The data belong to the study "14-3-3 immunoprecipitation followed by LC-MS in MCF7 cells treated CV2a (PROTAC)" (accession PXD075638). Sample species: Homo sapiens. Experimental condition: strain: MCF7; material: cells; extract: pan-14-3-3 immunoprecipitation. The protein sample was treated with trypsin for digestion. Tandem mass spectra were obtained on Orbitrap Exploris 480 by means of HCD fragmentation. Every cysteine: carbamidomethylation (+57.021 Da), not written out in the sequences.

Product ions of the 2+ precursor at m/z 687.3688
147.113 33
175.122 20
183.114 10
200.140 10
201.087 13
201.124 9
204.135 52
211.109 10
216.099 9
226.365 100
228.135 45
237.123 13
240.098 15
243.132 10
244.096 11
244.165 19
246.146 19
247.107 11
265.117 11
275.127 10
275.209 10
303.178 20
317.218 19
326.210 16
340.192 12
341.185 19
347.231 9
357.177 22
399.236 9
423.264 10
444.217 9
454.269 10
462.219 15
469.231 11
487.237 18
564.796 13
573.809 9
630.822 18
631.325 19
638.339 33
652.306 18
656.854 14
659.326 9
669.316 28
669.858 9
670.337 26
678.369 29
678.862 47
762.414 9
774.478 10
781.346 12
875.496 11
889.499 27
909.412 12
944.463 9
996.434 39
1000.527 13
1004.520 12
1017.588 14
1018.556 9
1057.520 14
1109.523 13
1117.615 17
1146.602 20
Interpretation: LNEQDTDKLLGK (confidence 99%)
Modifications: none
Monoisotopic mass: 1372.7198 Da
Mass error: +2.4 ppm
Explained intensity: 36%
Backbone bonds with an ion: 8 of 11
Source protein: Pleckstrin homology domain-containing family A member 6 (PLEKHA6, Q9Y2H5)
Stretches of unproven order: T6-L9
Peak assignments: 147.113 is y(1); 204.135 is y(2); 317.218 is y(3); 774.478 is y(7); 889.499 is y(8); 1146.602 is y(10); 573.809 is y(10)++; 630.822 is y(11)++; 228.135 is b(2); 357.177 is b(3); 1057.520 is b(9); 1000.527 is y(9)-NH3; 564.796 is y(10)-H2O++; 211.109 is b(2)-NH3; 200.140 is a(2); 678.369 is precursor-H2O++; 678.862 is precursor-NH3++; 631.325 is y(11)++ isotope